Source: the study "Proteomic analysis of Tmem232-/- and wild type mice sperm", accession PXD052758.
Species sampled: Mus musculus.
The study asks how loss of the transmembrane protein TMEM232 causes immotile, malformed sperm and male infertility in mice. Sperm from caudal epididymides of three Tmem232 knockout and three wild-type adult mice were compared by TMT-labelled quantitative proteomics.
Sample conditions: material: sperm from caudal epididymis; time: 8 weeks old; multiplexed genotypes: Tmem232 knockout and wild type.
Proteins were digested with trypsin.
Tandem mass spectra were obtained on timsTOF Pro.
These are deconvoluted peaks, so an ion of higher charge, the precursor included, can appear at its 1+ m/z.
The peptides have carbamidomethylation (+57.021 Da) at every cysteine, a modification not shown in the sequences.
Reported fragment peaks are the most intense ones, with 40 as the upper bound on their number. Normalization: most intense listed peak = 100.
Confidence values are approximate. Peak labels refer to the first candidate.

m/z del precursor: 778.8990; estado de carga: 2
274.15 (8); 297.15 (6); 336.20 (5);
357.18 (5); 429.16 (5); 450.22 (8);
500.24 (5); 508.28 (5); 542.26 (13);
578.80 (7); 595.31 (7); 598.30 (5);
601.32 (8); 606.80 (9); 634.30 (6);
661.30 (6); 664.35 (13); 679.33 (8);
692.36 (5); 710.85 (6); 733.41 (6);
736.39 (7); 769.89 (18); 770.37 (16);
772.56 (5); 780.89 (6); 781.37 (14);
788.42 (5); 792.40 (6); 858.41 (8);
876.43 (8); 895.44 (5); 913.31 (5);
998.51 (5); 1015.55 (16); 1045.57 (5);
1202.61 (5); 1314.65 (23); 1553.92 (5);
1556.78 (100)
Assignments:
450.22,y4
664.35,y6 +LT
1015.55,y9 +HTI
508.28,y9++
1314.65,y12 +NNA
357.18,b3 +EIN
542.26,b5 +NA
679.33,b6 +H
998.51,y9-NH3
661.30,b6-H2O
876.43,b8-NH3
769.89,prec-H2O++
770.37,prec-NH3++
Likeliest peptide: EINNAHTILTDTSK (prob. 90%)
Chemical formula: C65H109N19O25 | Precursor error: -0.5 ppm | Bond coverage: 6 of 13 | Protein: DnaJ homolog subfamily C member 5B (Dnajc5b, Q9CQ94) | Neutral mass: 1555.783 Da